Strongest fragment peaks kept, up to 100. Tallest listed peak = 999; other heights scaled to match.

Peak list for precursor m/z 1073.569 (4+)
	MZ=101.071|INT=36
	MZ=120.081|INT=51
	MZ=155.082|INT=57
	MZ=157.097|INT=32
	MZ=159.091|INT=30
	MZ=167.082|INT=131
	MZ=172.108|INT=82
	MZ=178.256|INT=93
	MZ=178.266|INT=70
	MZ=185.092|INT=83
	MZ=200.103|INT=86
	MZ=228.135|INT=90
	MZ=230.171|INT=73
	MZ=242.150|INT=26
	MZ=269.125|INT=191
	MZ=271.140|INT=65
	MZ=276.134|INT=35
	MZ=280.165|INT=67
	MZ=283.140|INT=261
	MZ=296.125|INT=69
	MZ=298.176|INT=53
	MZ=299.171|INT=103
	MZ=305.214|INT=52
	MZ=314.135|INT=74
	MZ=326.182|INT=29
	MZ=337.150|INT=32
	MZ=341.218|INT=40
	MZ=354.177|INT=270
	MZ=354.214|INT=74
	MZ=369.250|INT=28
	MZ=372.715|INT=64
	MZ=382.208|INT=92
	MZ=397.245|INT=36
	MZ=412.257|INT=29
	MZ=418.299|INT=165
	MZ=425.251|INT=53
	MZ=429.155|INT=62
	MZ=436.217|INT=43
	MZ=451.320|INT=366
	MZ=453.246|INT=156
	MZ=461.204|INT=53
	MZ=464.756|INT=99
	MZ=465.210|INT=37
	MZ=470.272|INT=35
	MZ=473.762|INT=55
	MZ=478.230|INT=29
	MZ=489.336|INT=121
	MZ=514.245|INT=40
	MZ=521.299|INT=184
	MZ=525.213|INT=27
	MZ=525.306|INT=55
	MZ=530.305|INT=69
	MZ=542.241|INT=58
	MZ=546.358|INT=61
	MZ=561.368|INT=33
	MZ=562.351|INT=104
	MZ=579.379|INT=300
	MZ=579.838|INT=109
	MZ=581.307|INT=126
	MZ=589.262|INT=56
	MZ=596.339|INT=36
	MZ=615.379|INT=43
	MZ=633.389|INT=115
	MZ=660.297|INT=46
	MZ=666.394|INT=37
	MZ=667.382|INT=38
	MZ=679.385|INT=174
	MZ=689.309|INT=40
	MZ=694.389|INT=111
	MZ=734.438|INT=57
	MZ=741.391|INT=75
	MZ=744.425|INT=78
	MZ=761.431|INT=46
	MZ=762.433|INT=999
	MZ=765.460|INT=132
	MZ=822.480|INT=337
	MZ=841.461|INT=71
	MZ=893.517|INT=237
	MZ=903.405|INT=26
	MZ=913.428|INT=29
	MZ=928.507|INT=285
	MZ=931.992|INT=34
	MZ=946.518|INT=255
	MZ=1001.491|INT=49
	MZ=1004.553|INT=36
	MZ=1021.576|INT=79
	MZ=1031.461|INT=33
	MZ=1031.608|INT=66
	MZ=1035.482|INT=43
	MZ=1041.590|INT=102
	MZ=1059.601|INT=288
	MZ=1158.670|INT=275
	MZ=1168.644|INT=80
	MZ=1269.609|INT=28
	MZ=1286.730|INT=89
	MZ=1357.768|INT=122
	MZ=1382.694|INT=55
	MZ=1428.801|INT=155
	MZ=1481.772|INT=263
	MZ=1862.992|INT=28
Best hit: [TMTpro]-LAGSEPSLVQAAPGQAVQLFC[Carbamidomethyl]PGNIPSEFQAGWQK[TMTpro] [0.99]
Mods: a TMTpro tag on the N-terminus, carbamidomethylation on C21 and a TMTpro tag on K35 | Explained intensity: 79% | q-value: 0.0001 | Protein match: Papilin (Papln, Q9EPX2) | Location: 906-940 | Residues the ladder does not order: P6-S7, P13-C21, P22-I25, P26-E28
Annotation: 762.433 [b5] | 451.320 [y1] | 822.480 [y4] | 579.379 [y2] | 1059.601 [b8] | 928.507 [b7-H2O] | 1158.670 [b9] | 354.177 [internal APGQ] | 1481.772 [y10] | 283.140 [internal PGQ] | 946.518 [b7] | 893.517 [y5] | 269.125 [internal PGN] | 418.299 [b1] | 453.246 [internal PGQAV] | 1428.801 [b12] | 765.460 [y3] | 167.082 [internal PS-H2O] | 581.307 [internal PGQAVQ] | 1357.768 [b11] | 489.336 [b2] | 633.389 [b4] | 562.351 [y2-NH3] | 299.171 [internal VQA] | 1041.590 [b8-H2O] | 382.208 [internal PGNI] | 228.135 [internal VQ] | 1286.730 [b10] | 200.103 [internal QA] | 185.092 [internal PS] | 172.108 [internal QA-CO] | 1168.644 [y7] | 1021.576 [y6] | 744.425 [b5-H2O] | 741.391 [y10++] | 314.135 [internal SEP] | 296.125 [internal SEP-H2O] | 280.165 [internal PSL-H2O] | 1031.608 [a8] | 271.140 [internal QAA] | 429.155 [internal C[Carbamidomethyl]PGN] | 546.358 [b3] | 734.438 [a5] | 155.082 [internal PG] | 589.262 [internal PSEFQ] | 525.306 [internal PSLVQ] | 461.204 [internal PSEF] | 298.176 [internal PSL] | 305.214 [intact tag] | 120.081 [imm F] | 660.297 [internal PSEFQA] | 615.379 [b4-H2O] | 341.218 [internal LVQ] | 397.245 [internal PSLV] | 101.071 [imm Q] | 596.339 [internal PSLVQA] | 1004.553 [y6-NH3] | 276.134 [internal FQ] | 931.992 [y14++] | 561.368 [y2-H2O] | 157.097 [internal PS-CO] | 159.091 [imm W] | 412.257 [internal LVQA] | 242.150 [internal QL]

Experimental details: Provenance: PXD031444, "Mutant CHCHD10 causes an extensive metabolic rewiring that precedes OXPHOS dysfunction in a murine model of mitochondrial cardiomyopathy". Species sampled: Mus musculus. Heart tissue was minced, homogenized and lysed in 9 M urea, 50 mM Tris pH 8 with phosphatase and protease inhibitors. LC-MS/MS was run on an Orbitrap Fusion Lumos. Sample conditions: material: heart. The protease here was trypsin. Acquisition: HCD on Orbitrap Fusion Lumos.